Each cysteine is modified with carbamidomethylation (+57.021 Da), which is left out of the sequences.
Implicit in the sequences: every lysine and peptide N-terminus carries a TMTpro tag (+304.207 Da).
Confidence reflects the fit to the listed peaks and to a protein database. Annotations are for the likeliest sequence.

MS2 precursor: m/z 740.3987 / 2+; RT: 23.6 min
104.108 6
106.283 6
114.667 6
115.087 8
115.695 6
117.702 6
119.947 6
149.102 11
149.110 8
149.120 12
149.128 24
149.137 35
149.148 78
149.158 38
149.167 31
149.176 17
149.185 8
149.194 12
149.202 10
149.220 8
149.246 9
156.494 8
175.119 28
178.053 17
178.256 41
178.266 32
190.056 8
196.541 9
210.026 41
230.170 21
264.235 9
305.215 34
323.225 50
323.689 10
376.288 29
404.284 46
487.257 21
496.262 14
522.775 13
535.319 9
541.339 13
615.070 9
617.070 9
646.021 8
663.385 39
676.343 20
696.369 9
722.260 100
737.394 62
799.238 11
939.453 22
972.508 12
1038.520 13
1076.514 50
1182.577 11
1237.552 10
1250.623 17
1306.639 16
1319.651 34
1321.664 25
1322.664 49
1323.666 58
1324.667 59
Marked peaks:
  737.394 y7
  1076.514 y10
  404.284 b1
  305.215 intact tag
  376.288 a1
  175.119 y1
  939.453 y9
  487.257 b6-H2O^2
  496.262 b6^2
  541.339 b2
  522.775 b7-H2O^2
Candidates, best first:
  VHSDFTAAATR - confident, 98%
Monoisotopic mass: 1478.7802 Da
Error: +1.8 ppm
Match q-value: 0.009
Source protein: Clustered mitochondria protein homolog (Cluh, Q5SW19)
Species: Mus musculus
Neutral mass: 1478.783 Da

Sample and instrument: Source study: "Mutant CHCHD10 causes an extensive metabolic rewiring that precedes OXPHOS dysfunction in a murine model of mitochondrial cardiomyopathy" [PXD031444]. The biological source of the sample is Mus musculus. Recorded for this sample: material: heart. Protease: trypsin. MS2 spectra: HCD, acquired on Orbitrap Fusion Lumos.